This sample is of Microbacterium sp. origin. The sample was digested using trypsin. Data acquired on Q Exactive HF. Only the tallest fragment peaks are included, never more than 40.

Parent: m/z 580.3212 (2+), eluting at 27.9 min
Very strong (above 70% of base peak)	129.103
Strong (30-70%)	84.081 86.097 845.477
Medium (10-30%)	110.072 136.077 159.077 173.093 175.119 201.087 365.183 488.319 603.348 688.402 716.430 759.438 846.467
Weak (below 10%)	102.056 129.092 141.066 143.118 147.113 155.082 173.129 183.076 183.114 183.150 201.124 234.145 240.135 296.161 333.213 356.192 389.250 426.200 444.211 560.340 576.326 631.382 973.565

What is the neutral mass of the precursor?
1158.628 Da, from (m/z − 1.00728) × 2.

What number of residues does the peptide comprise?
It contains 13 residues.

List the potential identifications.
EALSAGAAGVVSK
Certainty: 0.99

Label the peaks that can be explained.
147.113 is y1+ | 234.145 is y2+ | 333.213 is y3+ | 560.340 is y6+ | 631.382 is y7+ | 688.402 is y8+ | 759.438 is y9+ | 846.467 is y10+ | 201.087 is b2+ | 129.103 is y1-H2O+ | 183.076 is b2-H2O+ | 296.161 is b3-H2O+ | 102.056 is a1+ | 173.093 is a2+ | 84.081 is imm. K-NH3 | 86.097 is imm. L/I

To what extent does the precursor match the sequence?
From the calculated m/z, 580.3195, an error of +2.9 ppm follows.

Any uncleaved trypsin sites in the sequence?
No missed sites.

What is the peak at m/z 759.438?
Peak at m/z 759.438, assigned y9+: the last 9 residues (AGAAGVVSK), charge 1+.

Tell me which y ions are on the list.
y1, y2, y3, y6, y7, y8, y9 and y10.